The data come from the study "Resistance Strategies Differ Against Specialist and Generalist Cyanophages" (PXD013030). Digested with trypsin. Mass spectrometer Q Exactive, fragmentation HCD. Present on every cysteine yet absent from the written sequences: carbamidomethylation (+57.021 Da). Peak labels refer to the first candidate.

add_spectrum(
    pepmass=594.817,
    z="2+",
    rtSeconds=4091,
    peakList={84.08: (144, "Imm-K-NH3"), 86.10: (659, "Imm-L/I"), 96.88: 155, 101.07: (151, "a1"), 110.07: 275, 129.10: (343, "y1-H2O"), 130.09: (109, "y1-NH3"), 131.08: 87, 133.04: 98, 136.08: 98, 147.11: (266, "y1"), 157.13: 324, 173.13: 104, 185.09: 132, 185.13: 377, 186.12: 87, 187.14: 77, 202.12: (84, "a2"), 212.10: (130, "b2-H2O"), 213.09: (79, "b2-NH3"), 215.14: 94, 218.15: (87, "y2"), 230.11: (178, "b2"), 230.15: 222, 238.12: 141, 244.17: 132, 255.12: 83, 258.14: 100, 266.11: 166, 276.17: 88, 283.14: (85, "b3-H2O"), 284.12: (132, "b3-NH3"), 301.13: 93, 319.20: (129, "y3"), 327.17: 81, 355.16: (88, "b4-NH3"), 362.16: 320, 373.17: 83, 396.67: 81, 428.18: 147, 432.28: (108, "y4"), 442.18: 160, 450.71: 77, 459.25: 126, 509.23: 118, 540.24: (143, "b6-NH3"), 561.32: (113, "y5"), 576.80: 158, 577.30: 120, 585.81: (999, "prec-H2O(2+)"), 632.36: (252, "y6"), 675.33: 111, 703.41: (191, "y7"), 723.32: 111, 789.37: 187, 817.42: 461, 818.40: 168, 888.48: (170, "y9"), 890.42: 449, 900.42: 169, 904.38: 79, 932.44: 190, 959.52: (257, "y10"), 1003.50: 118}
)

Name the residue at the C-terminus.
K = lysine.

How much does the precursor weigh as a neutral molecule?
The expression (m/z − 1.00728) × 2 evaluates to 1187.619 Da.

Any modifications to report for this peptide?
No reportable modification.

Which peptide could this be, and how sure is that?
QTAANAAELTAK
Reliability: almost certain, 99%